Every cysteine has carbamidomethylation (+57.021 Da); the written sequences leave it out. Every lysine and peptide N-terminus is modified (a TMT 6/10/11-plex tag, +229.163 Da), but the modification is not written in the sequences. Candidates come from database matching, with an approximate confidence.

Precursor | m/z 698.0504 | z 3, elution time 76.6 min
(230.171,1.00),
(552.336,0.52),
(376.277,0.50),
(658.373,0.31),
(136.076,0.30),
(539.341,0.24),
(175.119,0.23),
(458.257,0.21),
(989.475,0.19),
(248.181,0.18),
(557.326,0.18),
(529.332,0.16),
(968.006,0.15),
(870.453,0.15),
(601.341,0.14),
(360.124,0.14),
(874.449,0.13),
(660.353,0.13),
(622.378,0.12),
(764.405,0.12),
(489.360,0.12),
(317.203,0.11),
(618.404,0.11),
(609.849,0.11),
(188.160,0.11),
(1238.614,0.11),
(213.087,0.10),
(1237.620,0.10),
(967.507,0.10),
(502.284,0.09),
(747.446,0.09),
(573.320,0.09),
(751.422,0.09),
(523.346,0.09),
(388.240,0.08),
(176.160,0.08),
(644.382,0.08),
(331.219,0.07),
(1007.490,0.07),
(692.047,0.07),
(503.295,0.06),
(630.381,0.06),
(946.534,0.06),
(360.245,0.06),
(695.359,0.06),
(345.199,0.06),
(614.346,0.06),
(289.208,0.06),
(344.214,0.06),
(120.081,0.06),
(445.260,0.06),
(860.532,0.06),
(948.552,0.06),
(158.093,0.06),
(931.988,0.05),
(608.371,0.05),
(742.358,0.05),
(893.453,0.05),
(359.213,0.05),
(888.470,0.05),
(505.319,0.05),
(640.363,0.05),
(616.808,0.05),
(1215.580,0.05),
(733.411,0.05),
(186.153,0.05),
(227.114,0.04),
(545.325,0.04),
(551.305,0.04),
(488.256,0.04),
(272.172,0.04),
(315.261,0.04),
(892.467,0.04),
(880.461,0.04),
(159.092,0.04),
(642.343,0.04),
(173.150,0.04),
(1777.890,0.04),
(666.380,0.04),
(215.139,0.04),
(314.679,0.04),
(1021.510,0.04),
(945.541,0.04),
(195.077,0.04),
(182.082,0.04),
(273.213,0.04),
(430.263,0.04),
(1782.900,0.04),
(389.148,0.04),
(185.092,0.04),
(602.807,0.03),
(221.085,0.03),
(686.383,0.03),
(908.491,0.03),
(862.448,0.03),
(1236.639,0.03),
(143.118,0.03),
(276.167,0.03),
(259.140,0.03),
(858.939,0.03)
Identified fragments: 230.17 = whole tag | 289.21 = a1 | 317.20 = b1 | 360.25 = a2 | 376.28 = y1 | 388.24 = b2 | 489.36 = y2 | 502.28 = b3 | 545.33 = a4 | 552.34 = y7 2+ | 573.32 = b4 | 601.34 = y8-NH3 2+ | 609.85 = y8 2+ | 616.81 = b10 2+ | 618.40 = y3 | 642.34 = b5-H2O | 660.35 = b5 | 692.05 = prec-H2O 3+ | 747.45 = y4 | 858.94 = b14 2+ | 860.53 = y5 | 874.45 = b7 | 888.47 = y14 2+ | 989.48 = b8 | 1215.58 = b10-NH3
Peptide call: SANASVDDSRLEELK - secure
Formula: C82[13C]8H152N22[15N]2O32; Bond coverage: 12 of 14; Protein match: Ubiquitin-like modifier-activating enzyme 1 (Uba1, Q02053); Residues: 816-830; Order not fixed by the main ion series: V6-D7, S9-R10

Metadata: The biological source of the sample is Mus musculus. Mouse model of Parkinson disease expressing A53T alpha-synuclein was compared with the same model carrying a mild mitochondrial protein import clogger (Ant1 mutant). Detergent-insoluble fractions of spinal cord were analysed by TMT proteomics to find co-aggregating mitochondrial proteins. The sample: material: spinal cord, Triton X-100 insoluble fraction; extract: 0.5% Triton X-100 insoluble fraction. Proteolysis was carried out with trypsin. Data were collected on Orbitrap Fusion Lumos.